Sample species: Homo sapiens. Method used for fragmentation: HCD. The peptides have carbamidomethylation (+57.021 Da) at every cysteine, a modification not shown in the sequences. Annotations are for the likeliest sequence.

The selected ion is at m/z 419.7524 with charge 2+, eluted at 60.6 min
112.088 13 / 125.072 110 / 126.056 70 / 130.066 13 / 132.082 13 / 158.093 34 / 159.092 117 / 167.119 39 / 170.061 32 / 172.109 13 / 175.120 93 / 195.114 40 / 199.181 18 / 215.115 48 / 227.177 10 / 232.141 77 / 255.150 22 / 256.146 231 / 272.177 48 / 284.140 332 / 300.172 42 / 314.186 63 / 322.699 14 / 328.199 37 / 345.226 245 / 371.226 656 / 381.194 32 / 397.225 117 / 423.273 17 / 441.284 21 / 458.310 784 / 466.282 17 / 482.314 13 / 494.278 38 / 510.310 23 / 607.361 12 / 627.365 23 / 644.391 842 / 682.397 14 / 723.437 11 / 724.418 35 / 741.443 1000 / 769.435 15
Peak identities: 175.120 [y1 +R], 232.141 [y2 +G], 345.226 [y3 +I], 458.310 [y4 +L], 644.391 [y5 +W], 322.699 [y5²⁺], 741.443 [y6 +P], 371.226 [y6²⁺], 195.114 [b2 +PP], 381.194 [b3 +W], 494.278 [b4 +L], 607.361 [b5 +I], 158.093 [y1-NH3], 215.115 [y2-NH3], 328.199 [y3-NH3], 441.284 [y4-NH3], 627.365 [y5-NH3], 314.186 [y5-NH3²⁺], 724.418 [y6-NH3], 167.119 [a2], 466.282 [a4], 199.181 [internal-LI-CO], 227.177 [internal-LI], 256.146 [internal-PW-CO], 272.177 [internal-WL-CO], 284.140 [internal-PW], 300.172 [internal-WL], 397.225 [internal-PWL], 510.310 [internal-PWLI], 112.088 [Imm-R-NH3], 159.092 [Imm-W]
Call: PPWLIGR
Match confidence: 99%
Modified residues: none
Error: +4.9 ppm
Matched intensity: 94%
Source protein: Leucine-rich repeats and immunoglobulin-like domains protein 1 (LRIG1, Q96JA1)
Neutral mass: 837.490 Da
Residues the ladder does not order: none